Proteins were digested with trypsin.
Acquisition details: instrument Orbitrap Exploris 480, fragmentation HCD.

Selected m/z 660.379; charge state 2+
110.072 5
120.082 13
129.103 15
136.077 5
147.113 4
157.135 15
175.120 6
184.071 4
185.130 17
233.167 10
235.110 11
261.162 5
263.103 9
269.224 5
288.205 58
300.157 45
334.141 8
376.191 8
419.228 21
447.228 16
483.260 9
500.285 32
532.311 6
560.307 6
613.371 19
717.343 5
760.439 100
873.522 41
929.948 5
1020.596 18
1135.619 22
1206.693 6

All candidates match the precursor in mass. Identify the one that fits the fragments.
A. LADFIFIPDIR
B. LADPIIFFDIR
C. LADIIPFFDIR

LADFIFIPDIR, listed as A. Matches among the b and y ions: 12 for A, 6 for B and 6 for C.

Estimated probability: 99%
Peaks accounted for: 120.082 is imm. F, 157.135 is a2, 175.120 is y1, 185.130 is b2, 233.167 is FI-28 internal, 235.110 is DF-28 internal, 261.162 is FI internal, 263.103 is DF internal, 288.205 is y2, 300.157 is b3, 334.141 is ADF internal, 376.191 is DFI internal, 419.228 is a4, 447.228 is b4, 483.260 is y4-17, 500.285 is y4, 560.307 is b5, 613.371 is y5, 760.439 is y6, 873.522 is y7, 1020.596 is y8, 1135.619 is y9